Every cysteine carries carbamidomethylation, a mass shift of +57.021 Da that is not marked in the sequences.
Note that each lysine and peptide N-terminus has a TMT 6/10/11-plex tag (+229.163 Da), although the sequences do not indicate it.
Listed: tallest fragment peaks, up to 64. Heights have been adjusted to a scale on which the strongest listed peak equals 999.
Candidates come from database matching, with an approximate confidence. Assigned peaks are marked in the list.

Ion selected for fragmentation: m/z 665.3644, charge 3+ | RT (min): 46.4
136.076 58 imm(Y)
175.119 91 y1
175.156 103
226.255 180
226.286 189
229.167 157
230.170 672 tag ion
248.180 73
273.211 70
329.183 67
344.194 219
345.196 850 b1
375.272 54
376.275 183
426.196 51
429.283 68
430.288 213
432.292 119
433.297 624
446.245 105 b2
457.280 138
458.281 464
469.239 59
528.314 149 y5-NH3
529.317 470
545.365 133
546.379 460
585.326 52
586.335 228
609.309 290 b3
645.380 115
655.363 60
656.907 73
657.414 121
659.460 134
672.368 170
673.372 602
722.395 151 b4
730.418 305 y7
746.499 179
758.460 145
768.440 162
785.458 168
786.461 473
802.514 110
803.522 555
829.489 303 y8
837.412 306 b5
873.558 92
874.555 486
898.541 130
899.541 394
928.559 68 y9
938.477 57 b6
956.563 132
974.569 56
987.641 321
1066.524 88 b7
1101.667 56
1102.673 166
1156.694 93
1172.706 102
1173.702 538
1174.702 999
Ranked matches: {"DTYLDTQVVGQTGVIR": "very strong, 99%"}
Matched intensity: 24%; Bond coverage: 10 of 15; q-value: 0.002; Neutral mass: 1993.071 Da

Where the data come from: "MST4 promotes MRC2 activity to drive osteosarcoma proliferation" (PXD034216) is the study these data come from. Sampled organism(s): Homo sapiens. Sample conditions: strain: SaOS-2; material: osteosarcoma cells; tmt mix: MST4 overexpression and empty vector control, three replicates each. Enzymatic digestion was performed using trypsin. Acquired on Orbitrap Fusion with HCD.